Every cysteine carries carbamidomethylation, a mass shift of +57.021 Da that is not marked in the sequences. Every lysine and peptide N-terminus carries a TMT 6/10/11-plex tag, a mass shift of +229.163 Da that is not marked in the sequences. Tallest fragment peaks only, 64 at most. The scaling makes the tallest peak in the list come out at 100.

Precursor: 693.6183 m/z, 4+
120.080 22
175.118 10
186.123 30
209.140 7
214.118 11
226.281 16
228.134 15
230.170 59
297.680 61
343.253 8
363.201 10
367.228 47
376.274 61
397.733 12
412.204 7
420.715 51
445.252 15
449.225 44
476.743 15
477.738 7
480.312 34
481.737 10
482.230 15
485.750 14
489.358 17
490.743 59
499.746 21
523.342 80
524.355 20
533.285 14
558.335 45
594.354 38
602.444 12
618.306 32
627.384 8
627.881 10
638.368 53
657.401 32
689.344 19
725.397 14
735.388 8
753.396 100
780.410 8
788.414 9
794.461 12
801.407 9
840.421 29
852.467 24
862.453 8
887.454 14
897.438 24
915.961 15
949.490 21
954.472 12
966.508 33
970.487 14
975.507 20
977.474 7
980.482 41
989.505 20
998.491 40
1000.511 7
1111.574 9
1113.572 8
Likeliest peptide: ICN(deam)AVSPDKDVDGFHVINVGR (prob. 0.99)
PTMs: deamidation on N3 | Chemical formula: C115[13C]8H197N31[15N]2O37S | Explained intensity: 25% | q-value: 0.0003 | From protein: Bifunctional methylenetetrahydrofolate dehydrogenase/cyclohydrolase, mitochondrial (MTHFD2, P13995) | Position in protein: 144-164 | Organism: Homo sapiens | Neutral mass: 2770.444 Da | Residues whose order the peaks leave open: C2-N3, S6-D10, N18-G20
Fragment matches: 120.080 imm. F | 175.118 y1 | 230.170 tag ion | 343.253 b1 | 397.733 y7²⁺ | 445.252 y4 | 558.335 y5 | 618.306 b3 | 657.401 y6 | 689.344 b4 | 780.410 b10²⁺ | 788.414 b5 | 794.461 y7 | 887.454 b12²⁺ | 915.961 b13²⁺ | 980.482 b14-H2O²⁺ | 989.505 b14²⁺ | 1113.572 y10

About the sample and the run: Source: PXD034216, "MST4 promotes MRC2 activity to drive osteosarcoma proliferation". The specimen is from Homo sapiens. Experimental condition: strain: SaOS-2; material: osteosarcoma cells; tmt mix: MST4 overexpression and empty vector control, three replicates each. Cleavage enzyme: trypsin. The mass spectrometer used was Orbitrap Fusion, with HCD as the fragmentation method.